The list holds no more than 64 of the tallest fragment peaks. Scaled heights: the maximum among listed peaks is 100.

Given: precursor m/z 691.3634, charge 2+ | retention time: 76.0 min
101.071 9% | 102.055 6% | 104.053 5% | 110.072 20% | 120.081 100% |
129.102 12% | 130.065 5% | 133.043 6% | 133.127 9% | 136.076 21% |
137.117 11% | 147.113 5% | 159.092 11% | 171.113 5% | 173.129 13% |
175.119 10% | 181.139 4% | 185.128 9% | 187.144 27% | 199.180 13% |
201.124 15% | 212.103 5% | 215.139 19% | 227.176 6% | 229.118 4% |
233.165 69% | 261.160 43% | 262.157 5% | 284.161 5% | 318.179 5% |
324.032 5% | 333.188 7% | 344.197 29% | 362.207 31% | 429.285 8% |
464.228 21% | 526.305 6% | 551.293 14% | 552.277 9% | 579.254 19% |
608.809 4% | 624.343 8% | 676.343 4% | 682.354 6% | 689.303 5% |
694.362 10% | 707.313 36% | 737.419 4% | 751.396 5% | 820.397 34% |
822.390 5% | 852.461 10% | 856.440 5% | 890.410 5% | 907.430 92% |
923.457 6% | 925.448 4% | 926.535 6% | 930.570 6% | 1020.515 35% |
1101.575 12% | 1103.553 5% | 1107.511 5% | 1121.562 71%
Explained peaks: 175.12 y1 +R; 333.19 y3 +AS; 464.23 y4 +M; 579.25 y5 +D; 707.31 y6 +Q; 820.40 y7 +L; 907.43 y8 +S; 1020.52 y9 +L; 1121.56 y10 +T; 261.16 b2 +FL; 362.21 b3 +T; 689.30 y6-H2O; 890.41 y8-NH3; 552.28 y10-H2O++; 344.20 b3-H2O; 1103.55 b10-NH3; 233.17 a2; 682.35 precursor-H2O++; 173.13 LS-CO internal; 187.14 LT-CO internal; 201.12 LS internal; 215.14 LT internal; 101.07 immonium Q; 104.05 immonium M; 120.08 immonium F
Ranked matches:
1) FLTLSLQDMASR 0.99
Chemical formula: C60H100N16O19S
Calculated monoisotopic mass: 1380.7071 Da
Mass error: +3.7 ppm
Backbone bonds with an ion: 9 of 11
Protein match: COP9 signalosome complex subunit 3 (COPS3, Q9UNS2)
Position in protein: 314-325
Protein's organism: Homo sapiens
Precursor neutral mass: 1380.712 Da

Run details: Derived from Homo sapiens. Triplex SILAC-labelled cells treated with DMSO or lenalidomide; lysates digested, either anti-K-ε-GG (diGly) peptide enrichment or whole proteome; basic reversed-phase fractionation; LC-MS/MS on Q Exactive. Sample details: extract: whole proteome; method: triplex SILAC (light/medium/heavy), basic reversed-phase fractionation, Q Exactive; silac mix: light DMSO, medium lenalidomide 1 uM, heavy lenalidomide 10 uM; fraction: 04. The technique used to fragment the peptides was HCD.